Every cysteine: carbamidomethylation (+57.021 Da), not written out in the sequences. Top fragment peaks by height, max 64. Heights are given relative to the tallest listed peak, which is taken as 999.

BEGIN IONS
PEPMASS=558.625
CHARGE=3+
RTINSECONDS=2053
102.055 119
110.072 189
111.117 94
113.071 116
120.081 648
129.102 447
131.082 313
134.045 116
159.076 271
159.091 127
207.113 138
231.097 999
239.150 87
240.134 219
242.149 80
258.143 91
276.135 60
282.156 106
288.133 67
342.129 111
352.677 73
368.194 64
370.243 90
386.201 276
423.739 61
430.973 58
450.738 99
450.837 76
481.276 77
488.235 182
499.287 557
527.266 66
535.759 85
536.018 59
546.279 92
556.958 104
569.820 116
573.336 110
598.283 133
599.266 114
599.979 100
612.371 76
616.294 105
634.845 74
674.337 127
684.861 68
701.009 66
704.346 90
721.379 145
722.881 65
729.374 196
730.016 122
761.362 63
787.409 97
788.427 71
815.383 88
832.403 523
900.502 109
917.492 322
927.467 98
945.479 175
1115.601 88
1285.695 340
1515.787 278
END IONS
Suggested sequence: ASFQRNQLLQKEPD (99%)
Mods: none
Elemental formula: C72H116N22O24
Monoisotopic mass: 1672.8533 Da
Matched intensity: 63%
Cleavages seen: 9 of 13
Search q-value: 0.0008
Precursor neutral mass: 1672.853 Da
Order not shown by the fragments: A1-S2, Q4-N6, K11-E12
Marked peaks:
231.10: y2
120.08: immonium F
499.29: internal-LQKE
832.40: b7
917.49: a8
131.08: a2
1515.79: y12
386.20: internal-QKE
159.08: b2
240.13: internal-KE-H2O
729.37: y6
488.24: y4
945.48: b8
598.28: y5-H2O
102.06: immonium E
134.05: y1
599.27: y5-NH3
342.13: y3-H2O
616.29: y5
546.28: internal-FQRN
258.14: internal-KE
370.24: internal-LQK
704.35: b6
815.38: b7-NH3
242.15: internal-QL
352.68: b6++
684.86: y11++
288.13: b3-H2O
527.27: internal-QRNQ
368.19: internal-QKE-H2O
276.14: internal-FQ

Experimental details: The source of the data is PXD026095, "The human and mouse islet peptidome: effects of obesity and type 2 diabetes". The study covers Homo sapiens and Mus musculus. Protease treatment was omitted before the peptides were measured. Instrument of acquisition: Q Exactive.